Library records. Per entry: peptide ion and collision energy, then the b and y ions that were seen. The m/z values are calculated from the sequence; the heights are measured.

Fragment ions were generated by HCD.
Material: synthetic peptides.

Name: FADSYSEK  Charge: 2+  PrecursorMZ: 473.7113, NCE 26
```text
147.113: 93 "y1"
219.113: 355 "b2"
276.155: 23 "y2"
334.140: 80 "b3"
363.187: 82 "y3"
526.251: 73 "y4"
613.283: 177 "y5"
728.310: 999 "y6"
799.347: 509 "y7"
```

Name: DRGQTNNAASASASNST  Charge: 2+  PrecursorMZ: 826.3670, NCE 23
```text
207.098: 71 "y2"
272.135: 51 "b2"
321.140: 95 "y3"
408.173: 215 "y4"
457.215: 98 "b4"
479.210: 143 "y5"
543.750: 36 "b11++"
558.263: 68 "b5"
566.242: 302 "y6"
587.266: 60 "b12++"
622.784: 48 "b13++"
637.279: 136 "y7"
666.300: 140 "b14++"
672.306: 71 "b6"
723.322: 236 "b15++"
724.311: 273 "y8"
766.838: 999 "b16++"
786.349: 73 "b7"
795.348: 156 "y9"
857.386: 277 "b8"
866.385: 50 "y10"
928.423: 523 "b9"
980.428: 44 "y11"
1015.455: 192 "b10"
1086.492: 417 "b11"
1173.524: 195 "b12"
1244.561: 271 "b13"
1331.594: 109 "b14"
```

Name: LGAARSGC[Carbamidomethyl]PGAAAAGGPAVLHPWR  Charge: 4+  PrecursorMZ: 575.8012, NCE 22
```text
171.113: 44 "b2"
175.119: 16 "y1"
242.150: 29 "b3"
387.190: 93 "b8++"
411.228: 72 "y12+++"
434.907: 78 "y13+++"
435.716: 36 "b9++"
458.251: 110 "y3"
464.227: 317 "b10++"
488.280: 88 "y8++"
499.745: 719 "b11++"
509.944: 613 "y16+++"
516.791: 179 "y9++"
535.264: 772 "b12++"
545.301: 930 "y10++"
563.288: 52 "y17+++"
570.783: 544 "b13++"
580.820: 999 "y11++"
595.310: 68 "y4"
606.301: 272 "b14++"
616.338: 987 "y12++"
634.812: 50 "b15++"
651.857: 709 "y13++"
663.323: 58 "b16++"
663.339: 58 "y20+++"
687.375: 213 "y14++"
708.394: 69 "y5"
709.362: 39 "b23+++"
710.697: 55 "y22+++"
715.886: 64 "y15++"
729.704: 119 "y23+++"
764.413: 170 "y16++"
773.372: 265 "b8"
998.484: 76 "b11"
1069.521: 34 "b12"
```

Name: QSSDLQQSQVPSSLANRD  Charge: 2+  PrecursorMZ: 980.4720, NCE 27
```text
404.189: 29 "y3"
475.226: 37 "y4"
659.299: 32 "b6"
675.342: 21 "y6"
859.427: 999 "y8"
916.443: 28 "y17++"
958.495: 135 "y9"
1002.449: 38 "b9"
1086.554: 35 "y10"
1101.517: 161 "b10"
1173.586: 97 "y11"
1301.644: 82 "y12"
```

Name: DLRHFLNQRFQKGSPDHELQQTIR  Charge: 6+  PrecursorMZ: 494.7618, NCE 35
```text
144.605: 10 "y2++"
175.119: 945 "y1"
195.129: 47 "y3++"
229.118: 42 "b2"
261.643: 186 "b4++"
288.203: 874 "y2"
323.188: 14 "y5++"
335.177: 217 "b5++"
385.219: 210 "b3"
389.251: 999 "y3"
391.719: 171 "b6++"
394.216: 36 "b9+++"
443.239: 28 "b10+++"
444.251: 13 "y7++"
448.741: 67 "b7++"
485.925: 76 "b11+++"
512.780: 51 "y8++"
517.309: 421 "y4"
522.278: 458 "b4"
528.623: 81 "b12+++"
546.285: 63 "y14+++"
547.630: 61 "b13+++"
576.641: 90 "b14+++"
590.820: 53 "b9++"
608.992: 62 "b15+++"
618.820: 21 "y10++"
645.368: 117 "y5"
647.334: 291 "b16+++"
647.341: 291 "y16+++"
664.355: 43 "b10++"
669.347: 107 "b5"
690.847: 29 "y12++"
693.021: 357 "b17+++"
728.384: 78 "b11++"
736.035: 330 "b18+++"
773.730: 136 "b19+++"
792.431: 50 "b12++"
970.498: 44 "b16++"
970.508: 44 "y16++"
```

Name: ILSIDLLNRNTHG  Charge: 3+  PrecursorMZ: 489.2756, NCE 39
```text
213.098: 830 "y2"
227.175: 496 "b2"
314.146: 141 "y3"
314.207: 66 "b3"
349.670: 43 "y6++"
406.212: 90 "y7++"
428.189: 90 "y4"
462.754: 278 "y8++"
520.268: 297 "y9++"
542.318: 31 "b5"
576.810: 97 "y10++"
584.290: 142 "y5"
620.326: 278 "y11++"
676.868: 53 "y12++"
698.333: 671 "y6"
811.417: 747 "y7"
924.501: 495 "y8"
1039.528: 999 "y9"
1152.612: 40 "y10"
1239.644: 52 "y11"
```